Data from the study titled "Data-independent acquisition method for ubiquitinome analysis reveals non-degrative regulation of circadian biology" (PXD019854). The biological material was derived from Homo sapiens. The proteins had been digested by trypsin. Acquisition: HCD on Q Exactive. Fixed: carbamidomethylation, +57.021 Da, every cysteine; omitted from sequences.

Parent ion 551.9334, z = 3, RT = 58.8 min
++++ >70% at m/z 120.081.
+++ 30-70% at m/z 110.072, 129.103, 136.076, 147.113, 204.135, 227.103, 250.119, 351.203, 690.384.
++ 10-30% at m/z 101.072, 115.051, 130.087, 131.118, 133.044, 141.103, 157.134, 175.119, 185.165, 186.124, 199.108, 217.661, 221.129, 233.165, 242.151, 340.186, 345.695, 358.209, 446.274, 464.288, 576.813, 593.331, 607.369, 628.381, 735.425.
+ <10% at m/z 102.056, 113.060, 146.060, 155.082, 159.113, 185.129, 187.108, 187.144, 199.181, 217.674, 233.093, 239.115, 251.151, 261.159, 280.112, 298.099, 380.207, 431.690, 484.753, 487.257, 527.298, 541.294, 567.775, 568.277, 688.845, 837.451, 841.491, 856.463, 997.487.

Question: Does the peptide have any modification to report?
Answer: Yes, it is modified: a diglycine remnant of ubiquitin on K3.

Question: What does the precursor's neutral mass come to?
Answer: The calculation (m/z − 1.00728) × 3 returns 1652.778 Da.

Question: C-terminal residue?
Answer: Lysine, i.e. K.

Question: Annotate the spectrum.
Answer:
Imm-F: 120.081
Imm-Y: 136.076
y(1)-H2O: 129.103
y(6): 690.384
Imm-H: 110.072
y(3): 351.203
y(2): 204.135
internal-PE: 227.103
a(2): 250.119
y(1): 147.113
y(6) 2+: 345.695
y(1)-NH3: 130.087
y(4): 464.288
internal-IF-CO: 233.165
internal-PEI: 340.186
y(2)-H2O: 186.124
y(4)-H2O: 446.274
Imm-C(cam): 133.044
internal-PE-CO: 199.108
y(5): 593.331
Imm-E: 102.056
internal-IF: 261.159
internal-HC: 298.099
y(10) 2+: 688.845
internal-K[GG]H: 380.207
y(8): 997.487
internal-FPEI: 487.257
y(7): 837.451
y(9) 2+ iso1: 568.277
y(2)-NH3: 187.108
y(9) 2+: 567.775

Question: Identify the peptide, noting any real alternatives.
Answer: NYK[GG]HCFPEIFGK
Confidence: very strong
Competing matches: nothing close

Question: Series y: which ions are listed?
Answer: y1, y2, y3, y4, y5, y6, y7, y8, y9 and y10.

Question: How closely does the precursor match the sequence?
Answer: Theoretical m/z 551.9329; mass error +0.9 ppm.

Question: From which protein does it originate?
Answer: Melanoma-associated antigen 1 (MAGEA1, P43355), residues 135 to 146.